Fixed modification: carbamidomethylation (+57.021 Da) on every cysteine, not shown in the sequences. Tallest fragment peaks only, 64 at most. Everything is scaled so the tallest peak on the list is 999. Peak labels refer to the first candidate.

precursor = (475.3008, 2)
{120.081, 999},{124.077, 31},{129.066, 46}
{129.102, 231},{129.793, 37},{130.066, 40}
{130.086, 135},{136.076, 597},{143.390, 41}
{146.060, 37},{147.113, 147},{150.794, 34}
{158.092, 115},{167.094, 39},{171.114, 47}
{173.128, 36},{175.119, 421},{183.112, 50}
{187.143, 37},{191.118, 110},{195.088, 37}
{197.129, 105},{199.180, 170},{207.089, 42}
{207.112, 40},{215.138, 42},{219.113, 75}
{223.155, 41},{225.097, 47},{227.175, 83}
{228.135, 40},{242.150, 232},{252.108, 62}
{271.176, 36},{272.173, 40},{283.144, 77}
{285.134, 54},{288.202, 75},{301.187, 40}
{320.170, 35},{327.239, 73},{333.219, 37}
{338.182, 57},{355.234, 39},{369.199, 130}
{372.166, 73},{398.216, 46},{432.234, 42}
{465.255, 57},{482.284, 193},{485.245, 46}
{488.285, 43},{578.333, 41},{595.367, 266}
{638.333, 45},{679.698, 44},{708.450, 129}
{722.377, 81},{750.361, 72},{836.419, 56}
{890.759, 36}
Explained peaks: 129.066 -> b2; 158.092 -> y1-NH3; 175.119 -> y1; 242.150 -> b3; 327.239 -> a4; 355.234 -> b4; 369.199 -> y3; 465.255 -> y4-NH3; 482.284 -> y4; 595.367 -> y5; 708.450 -> y6
Proposed sequence: GALLILGHR, 99%
Mods: none; Elemental formula: C43H76N14O10; Precursor mass error: +0.2 ppm; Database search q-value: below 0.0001; Species: Proteus mirabilis; Neutral mass: 948.587 Da

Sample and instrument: The study's record names Candida albicans and Proteus mirabilis HI4320. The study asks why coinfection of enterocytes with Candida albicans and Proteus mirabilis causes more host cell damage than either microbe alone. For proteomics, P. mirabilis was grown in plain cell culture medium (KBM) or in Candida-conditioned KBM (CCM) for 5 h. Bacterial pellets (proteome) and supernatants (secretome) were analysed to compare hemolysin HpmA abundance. Sample details: strain: HI4320; medium: KBM cell culture medium; treatment: none (unconditioned medium); time: 5 h. The peptides result from digestion with trypsin. Analysis was carried out on Q Exactive HF.